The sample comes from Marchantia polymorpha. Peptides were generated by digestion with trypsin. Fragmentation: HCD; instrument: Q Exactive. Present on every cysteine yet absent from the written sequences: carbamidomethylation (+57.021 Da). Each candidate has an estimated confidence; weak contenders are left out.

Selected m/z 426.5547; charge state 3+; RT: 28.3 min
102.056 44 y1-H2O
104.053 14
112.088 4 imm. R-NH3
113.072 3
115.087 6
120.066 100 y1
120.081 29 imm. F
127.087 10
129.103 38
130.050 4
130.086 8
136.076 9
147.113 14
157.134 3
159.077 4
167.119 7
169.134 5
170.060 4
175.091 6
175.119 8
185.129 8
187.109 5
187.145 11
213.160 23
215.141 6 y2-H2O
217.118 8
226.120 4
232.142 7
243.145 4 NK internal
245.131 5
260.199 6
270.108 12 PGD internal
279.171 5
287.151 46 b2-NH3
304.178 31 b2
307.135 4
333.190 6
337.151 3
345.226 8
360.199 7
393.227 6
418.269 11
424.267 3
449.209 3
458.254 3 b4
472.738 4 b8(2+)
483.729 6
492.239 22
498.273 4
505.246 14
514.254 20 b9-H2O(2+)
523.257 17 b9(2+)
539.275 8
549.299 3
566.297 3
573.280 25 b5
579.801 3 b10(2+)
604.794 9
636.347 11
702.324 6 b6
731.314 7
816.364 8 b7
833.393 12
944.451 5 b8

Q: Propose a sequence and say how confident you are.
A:
1. FRPGDENKTIT | 0.99